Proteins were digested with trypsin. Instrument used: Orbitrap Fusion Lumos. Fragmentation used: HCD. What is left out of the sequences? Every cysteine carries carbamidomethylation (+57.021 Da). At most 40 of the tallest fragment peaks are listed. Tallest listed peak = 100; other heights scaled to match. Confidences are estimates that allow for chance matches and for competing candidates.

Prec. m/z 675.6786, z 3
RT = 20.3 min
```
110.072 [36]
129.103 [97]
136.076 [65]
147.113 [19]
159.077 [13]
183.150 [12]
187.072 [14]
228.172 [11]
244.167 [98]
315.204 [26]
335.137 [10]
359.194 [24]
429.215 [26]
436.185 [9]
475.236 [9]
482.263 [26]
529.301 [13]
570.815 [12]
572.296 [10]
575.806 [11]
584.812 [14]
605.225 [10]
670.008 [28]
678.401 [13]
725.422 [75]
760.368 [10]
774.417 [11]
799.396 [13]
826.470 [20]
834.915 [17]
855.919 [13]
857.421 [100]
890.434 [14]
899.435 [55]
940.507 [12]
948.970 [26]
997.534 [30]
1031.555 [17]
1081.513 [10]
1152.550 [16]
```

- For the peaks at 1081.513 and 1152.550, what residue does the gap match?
  A residue mass of 71.037, that of alanine (A), matches the observed gap of 71.037.

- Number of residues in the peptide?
  19 residues.

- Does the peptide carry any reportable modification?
  No, none to report.

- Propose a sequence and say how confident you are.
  {"KVEAAQFVASHPGEVCPAK": "high"}

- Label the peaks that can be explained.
  110.07 Imm-H; 129.10 y1-H2O; 147.11 y1; 159.08 int(AS); 187.07 int(GE); 228.17 b2; 315.20 y3; 429.22 y8++; 475.24 y4; 482.26 b5-NH3; 575.81 b11-H2O++; 584.81 b11++; 670.01 p-NH3+++; 760.37 y7; 774.42 b7; 799.40 y15++; 834.92 y16++; 855.92 b16++; 857.42 y8; 890.43 y17-H2O++; 899.44 y17++; 948.97 y18++; 1031.56 b10; 1081.51 y10; 1152.55 y11

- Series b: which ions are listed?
  b2, b7, b10, b11 and b16.

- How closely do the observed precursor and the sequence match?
  The theoretical value, m/z 675.6789, yields a relative error of -0.5 ppm.

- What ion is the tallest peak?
  At m/z 857.421: y8, corresponding to the last 8 residues (PGEVCPAK), charge 1+.

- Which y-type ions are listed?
  y1, y3, y4, y7, y8, y10, y11, y15, y16, y17 and y18.